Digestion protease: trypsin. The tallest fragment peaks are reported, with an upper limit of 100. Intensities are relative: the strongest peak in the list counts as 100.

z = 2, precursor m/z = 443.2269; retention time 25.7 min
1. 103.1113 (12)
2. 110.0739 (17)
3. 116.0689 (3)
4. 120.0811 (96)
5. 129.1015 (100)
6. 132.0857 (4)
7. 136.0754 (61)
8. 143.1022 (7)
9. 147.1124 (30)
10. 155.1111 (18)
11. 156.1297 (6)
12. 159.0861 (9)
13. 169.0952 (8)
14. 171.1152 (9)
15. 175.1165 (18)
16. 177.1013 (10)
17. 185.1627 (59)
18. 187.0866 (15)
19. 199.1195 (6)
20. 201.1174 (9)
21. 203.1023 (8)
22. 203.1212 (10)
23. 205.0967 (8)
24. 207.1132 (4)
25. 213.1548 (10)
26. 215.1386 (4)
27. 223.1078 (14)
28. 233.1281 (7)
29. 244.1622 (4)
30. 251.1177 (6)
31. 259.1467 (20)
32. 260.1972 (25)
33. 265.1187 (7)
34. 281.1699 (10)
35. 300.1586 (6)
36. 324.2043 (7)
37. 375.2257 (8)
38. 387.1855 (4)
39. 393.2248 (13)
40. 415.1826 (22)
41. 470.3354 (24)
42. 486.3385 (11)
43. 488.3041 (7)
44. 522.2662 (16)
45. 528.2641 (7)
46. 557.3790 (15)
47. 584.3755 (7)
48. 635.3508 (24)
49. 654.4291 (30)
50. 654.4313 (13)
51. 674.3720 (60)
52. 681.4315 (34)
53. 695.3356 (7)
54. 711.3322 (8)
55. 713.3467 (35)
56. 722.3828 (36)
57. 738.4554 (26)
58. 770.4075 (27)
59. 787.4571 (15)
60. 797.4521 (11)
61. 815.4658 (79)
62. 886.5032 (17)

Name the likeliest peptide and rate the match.
1. YSLEAFR	confident, 98%

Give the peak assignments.
- y1, 175.12
- y3, 393.22
- y4, 522.27
- y5, 635.35
- y6, 722.38
- b6, 711.33
- a2, 223.11
- immonium F, 120.08
- immonium Y, 136.08

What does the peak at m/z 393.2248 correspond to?
m/z: 393.2248 | Ion: y3 | Description: the last 3 residues (AFR), charge 1+

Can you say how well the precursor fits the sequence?
The calculated m/z is 443.2269, so the error is 0.0 ppm.

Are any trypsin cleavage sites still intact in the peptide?
Missed sites: 0.

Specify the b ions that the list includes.
b6.